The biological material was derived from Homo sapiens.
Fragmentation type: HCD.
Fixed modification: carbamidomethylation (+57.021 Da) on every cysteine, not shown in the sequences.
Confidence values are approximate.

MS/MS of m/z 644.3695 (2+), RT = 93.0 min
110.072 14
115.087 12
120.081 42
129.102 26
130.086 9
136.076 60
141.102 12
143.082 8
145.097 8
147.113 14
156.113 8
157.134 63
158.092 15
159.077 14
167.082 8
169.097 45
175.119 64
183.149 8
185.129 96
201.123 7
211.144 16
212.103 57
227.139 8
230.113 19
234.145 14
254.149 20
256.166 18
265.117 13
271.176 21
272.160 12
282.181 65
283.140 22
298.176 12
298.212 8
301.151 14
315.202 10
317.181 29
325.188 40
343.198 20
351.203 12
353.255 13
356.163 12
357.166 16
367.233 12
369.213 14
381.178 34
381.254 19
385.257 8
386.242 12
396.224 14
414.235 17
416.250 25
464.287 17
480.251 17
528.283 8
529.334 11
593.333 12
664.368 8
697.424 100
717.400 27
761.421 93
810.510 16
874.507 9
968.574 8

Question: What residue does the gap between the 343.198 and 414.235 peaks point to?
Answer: With a residue mass of 71.037, alanine (A) matches the gap of 71.037.

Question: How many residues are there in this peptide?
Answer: It has 13 residues.

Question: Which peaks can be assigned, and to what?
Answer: 147.113 = y1, 234.145 = y2, 381.178 = y3, 480.251 = y4, 593.333 = y5, 664.368 = y6, 761.421 = y7, 874.507 = y8, 185.129 = b2, 256.166 = b3, 343.198 = b4, 414.235 = b5, 129.102 = y1-H2O, 130.086 = y1-NH3, 317.181 = y3-CH4SO, 416.250 = y4-CH4SO, 529.334 = y5-CH4SO, 697.424 = y7-CH4SO, 810.510 = y8-CH4SO, 968.574 = y10-CH4SO, 325.188 = b4-H2O, 396.224 = b5-H2O, 157.134 = a2, 315.202 = a4, 386.242 = a5, 212.103 = internal-AAS-H2O, 230.113 = internal-AAS, 254.149 = internal-SAL-H2O, 272.160 = internal-SAL, 282.181 = internal-ALP, 301.151 = internal-AASA, 369.213 = internal-SALP, 528.283 = internal-PALVM[Oxidation]

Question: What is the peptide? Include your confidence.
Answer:
1) LAASALPALVM[Oxidation]SK 99%